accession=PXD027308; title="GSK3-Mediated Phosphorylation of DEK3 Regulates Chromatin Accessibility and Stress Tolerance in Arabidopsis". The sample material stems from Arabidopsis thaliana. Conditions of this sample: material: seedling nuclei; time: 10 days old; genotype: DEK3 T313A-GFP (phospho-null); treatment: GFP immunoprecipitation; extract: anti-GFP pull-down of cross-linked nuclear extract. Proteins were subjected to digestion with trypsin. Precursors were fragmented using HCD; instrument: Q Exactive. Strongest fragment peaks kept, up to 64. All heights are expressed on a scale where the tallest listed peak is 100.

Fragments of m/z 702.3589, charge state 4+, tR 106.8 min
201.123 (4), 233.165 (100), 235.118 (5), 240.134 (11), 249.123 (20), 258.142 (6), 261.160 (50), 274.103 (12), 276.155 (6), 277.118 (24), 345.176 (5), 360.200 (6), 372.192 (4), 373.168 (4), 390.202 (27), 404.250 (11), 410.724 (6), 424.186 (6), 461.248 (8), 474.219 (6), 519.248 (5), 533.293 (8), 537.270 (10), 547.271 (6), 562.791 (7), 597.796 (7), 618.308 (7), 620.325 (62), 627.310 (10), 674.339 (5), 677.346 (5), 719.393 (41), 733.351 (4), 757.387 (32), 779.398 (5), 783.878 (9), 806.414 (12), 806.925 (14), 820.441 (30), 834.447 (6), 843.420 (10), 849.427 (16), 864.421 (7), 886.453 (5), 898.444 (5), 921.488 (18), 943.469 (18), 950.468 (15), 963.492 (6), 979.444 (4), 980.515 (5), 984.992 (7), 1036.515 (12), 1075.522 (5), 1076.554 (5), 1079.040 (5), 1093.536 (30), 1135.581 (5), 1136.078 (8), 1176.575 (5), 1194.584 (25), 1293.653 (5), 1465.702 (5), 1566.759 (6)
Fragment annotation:
201.123 → VT internal
233.165 → a2
235.118 → PH internal
249.123 → FE-CO internal
258.142 → y2-H2O
261.160 → b2
274.103 → TGD internal
276.155 → y2
277.118 → FE internal
345.176 → SEK internal
360.200 → y6++
372.192 → b3-H2O
390.202 → b3
404.250 → y3
410.724 → y7++
424.186 → FEF internal
461.248 → y8++
474.219 → SEKE internal
519.248 → EFLE internal
533.293 → y4
537.270 → b4
547.271 → y10++
562.791 → b9-NH3++
597.796 → y11++
620.325 → y5
719.393 → y6
733.351 → y14++
757.387 → b13++
779.398 → b6
783.878 → y15++
806.414 → y22+++
806.925 → b14++
820.441 → y7
849.427 → y23+++
898.444 → y24+++
921.488 → y8
943.469 → b17++
950.468 → y18++
984.992 → b18-H2O++
1036.515 → y9
1075.522 → y10-H2O
1079.040 → y20++
1093.536 → y10
1135.581 → y21++
1136.078 → y21++ M+1
1176.575 → y11-H2O
1194.584 → y11
1293.653 → y12
1465.702 → y14
1566.759 → y15
Assignment: LFEFLEKPHVTGDVTGDTTVSEKEK (99%)
Mods: none
Formula: C125H196N30O43
Calculated mass: 2805.4073 Da
Error: -0.3 ppm
Explained intensity: 89%
Observed mass: 2805.406 Da
Residues whose order the peaks leave open: P8-V10, G12-D13, E24-K25